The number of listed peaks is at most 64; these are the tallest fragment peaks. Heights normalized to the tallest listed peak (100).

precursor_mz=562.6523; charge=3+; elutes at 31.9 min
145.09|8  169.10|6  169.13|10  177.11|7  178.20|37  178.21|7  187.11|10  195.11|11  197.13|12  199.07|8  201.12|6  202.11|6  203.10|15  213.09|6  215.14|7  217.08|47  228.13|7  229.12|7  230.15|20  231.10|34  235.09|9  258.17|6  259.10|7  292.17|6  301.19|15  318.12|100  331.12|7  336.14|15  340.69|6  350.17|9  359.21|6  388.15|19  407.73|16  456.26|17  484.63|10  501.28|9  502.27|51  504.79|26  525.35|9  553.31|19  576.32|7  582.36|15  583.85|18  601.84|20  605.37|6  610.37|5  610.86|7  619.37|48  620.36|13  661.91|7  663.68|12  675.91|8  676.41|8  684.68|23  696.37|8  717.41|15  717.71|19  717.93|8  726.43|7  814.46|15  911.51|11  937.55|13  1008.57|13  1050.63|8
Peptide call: TKAPALKVAASQAITES
P(correct): 0.90
Molecular formula: C73H128N20O25
Calculated mass: 1684.9359 Da
Precursor mass error: -0.5 ppm
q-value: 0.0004
Neutral mass: 1684.935 Da
Fragment matches: {"235.09": "y2", "336.14": "y3", "230.15": "b2", "301.19": "b3", "582.36": "b6", "583.85": "b12^2+", "619.37": "b13^2+", "675.91": "b14^2+", "726.43": "b15^2+", "217.08": "y2-H2O", "610.37": "b13-H2O^2+", "610.86": "b13-NH3^2+", "676.41": "b14^2+ iso1"}

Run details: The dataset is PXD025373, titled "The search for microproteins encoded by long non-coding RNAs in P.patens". Sample source (organism): Physcomitrium patens. Sample details: material: gametophore; extract: endogenous peptides. These peptides were analyzed without prior protease digestion. Setup: Q Exactive HF, HCD.